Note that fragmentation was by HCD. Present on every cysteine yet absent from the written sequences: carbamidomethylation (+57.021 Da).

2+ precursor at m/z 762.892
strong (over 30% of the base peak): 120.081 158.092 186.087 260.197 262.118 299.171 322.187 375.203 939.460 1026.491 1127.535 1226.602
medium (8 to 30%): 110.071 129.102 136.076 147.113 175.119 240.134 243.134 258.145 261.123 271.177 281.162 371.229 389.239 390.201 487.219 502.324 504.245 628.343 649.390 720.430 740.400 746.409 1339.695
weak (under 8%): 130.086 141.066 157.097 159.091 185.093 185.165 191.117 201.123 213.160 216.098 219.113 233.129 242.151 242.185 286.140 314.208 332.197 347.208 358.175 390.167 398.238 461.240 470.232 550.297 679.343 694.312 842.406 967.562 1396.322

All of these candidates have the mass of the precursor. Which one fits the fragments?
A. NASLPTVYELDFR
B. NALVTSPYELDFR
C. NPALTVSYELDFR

The answer is B.

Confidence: 99%
Interpreted peaks: 175.119 (y1); 322.187 (y2); 550.297 (y4); 679.343 (y5); 842.406 (y6); 939.460 (y7); 470.232 (y7^2); 1026.491 (y8); 1127.535 (y9); 1226.602 (y10); 1339.695 (y11); 186.087 (b2); 299.171 (b3); 398.238 (b4); 281.162 (b3-H2O); 158.092 (a2); 271.177 (a3); 157.097 (internal SP-CO); 185.093 (internal SP); 185.165 (internal LV-CO); 201.123 (internal VT); 213.160 (internal LV); 233.129 (internal PY-CO); 243.134 (internal EL); 261.123 (internal PY); 286.140 (internal TSP); 314.208 (internal LVT); 390.167 (internal PYE); 120.081 (imm F); 136.076 (imm Y)